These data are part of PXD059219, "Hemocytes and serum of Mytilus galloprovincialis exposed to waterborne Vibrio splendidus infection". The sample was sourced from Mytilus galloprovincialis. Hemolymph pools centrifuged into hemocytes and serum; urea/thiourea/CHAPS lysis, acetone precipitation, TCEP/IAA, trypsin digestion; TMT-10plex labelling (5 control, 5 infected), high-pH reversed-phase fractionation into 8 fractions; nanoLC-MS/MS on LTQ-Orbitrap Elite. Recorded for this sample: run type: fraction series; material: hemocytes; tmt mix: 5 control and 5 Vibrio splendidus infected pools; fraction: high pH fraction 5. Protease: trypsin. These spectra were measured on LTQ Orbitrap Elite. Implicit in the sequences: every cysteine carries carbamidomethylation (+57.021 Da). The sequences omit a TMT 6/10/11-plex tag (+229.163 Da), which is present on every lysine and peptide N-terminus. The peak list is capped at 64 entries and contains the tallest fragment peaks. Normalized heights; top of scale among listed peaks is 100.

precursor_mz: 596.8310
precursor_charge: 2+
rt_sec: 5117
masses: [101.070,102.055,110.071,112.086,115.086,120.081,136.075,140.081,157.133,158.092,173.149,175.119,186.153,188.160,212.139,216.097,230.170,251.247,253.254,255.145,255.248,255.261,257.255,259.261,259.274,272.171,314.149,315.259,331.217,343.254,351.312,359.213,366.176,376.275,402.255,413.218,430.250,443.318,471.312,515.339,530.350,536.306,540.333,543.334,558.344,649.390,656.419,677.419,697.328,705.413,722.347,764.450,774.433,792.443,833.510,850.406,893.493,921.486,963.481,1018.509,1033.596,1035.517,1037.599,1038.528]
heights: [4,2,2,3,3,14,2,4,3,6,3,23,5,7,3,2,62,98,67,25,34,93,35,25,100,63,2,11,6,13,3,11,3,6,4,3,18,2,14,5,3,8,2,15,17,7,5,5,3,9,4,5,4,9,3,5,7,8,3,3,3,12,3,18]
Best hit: LQSFSEPR
Probability correct: 0.99
Theoretical neutral mass: 1191.6451 Da
Precursor error: +2.0 ppm
Bonds covered: 7 of 7
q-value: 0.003
Neutral mass: 1191.647 Da
Assignments:
imm. Q 101.070
imm. E 102.055
imm. R-NH3 112.086
imm. F 120.081
y1-NH3 158.092
y1 175.119
intact tag 230.170
y2-NH3 255.145
y2 272.171
a1 315.259
b1 343.254
a2 443.318
b2 471.312
a3 530.350
b3-H2O 540.333
b3 558.344
a4 677.419
b4 705.413
y6 722.347
a5 764.450
b5-H2O 774.433
b5 792.443
y7 850.406
a6 893.493
b6 921.486